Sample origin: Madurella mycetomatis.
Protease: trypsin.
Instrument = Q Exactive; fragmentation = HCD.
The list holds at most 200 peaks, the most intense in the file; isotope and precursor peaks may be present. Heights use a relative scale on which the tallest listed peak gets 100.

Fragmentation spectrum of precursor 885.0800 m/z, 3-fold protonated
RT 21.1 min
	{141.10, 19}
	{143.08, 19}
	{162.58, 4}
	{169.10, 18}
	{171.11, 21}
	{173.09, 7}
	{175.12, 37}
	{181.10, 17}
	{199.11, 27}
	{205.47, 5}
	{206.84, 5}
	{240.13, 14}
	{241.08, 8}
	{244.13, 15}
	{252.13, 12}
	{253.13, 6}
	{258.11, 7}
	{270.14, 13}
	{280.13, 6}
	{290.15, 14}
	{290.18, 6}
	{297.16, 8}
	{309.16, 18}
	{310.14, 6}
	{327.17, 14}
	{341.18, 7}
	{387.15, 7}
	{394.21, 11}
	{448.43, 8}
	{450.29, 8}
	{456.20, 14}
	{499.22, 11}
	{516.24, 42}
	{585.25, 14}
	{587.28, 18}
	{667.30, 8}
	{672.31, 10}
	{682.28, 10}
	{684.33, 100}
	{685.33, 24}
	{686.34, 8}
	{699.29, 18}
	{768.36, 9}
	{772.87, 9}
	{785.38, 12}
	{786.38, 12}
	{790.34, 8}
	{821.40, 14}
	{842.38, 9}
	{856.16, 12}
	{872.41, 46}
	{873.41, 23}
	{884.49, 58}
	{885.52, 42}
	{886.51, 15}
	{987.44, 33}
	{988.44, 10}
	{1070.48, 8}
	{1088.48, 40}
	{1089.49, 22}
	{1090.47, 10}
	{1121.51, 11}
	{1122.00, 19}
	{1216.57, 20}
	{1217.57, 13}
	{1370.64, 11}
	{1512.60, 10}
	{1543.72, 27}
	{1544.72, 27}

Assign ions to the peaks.
y(1)	175.12
y(2)	290.15
y(4)	516.24
y(5)	587.28
y(6)	684.33
y(7)	785.38
y(8)	872.41
y(9)	987.44
y(10)	1088.48
y(11)	1216.57
y(14)	1543.72
y(20)^2	1121.51
b(2)	143.08
b(3)	244.13
b(4)	341.18
y(4)-NH3	499.22
y(6)-NH3	667.30
y(10)-H2O	1070.48
b(5)-H2O	394.21
int. PA-CO	141.10
int. PA	169.10
int. TP-CO	171.11
int. AT	173.09
int. TP-H2O	181.10
int. TP	199.11
int. ATP-H2O	252.13
int. QE	258.11
int. ATP	270.14
int. PTQ-H2O	309.16
int. PTQ	327.17
int. PTQE	456.20
int. PTQEE	585.25
int. PTEKTD	672.31
int. PTQEEN	699.29
y(6) M+1	685.33
y(7) M+1	786.38
y(8) M+1	873.41
y(9) M+1	988.44
y(10) M+1	1089.49
y(20)^2 M+1	1122.00
y(11) M+1	1217.57
y(14) M+1	1544.72

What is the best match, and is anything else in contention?
AATPAPTQEENPTEKTDSTPAPEDR
ID confidence: secure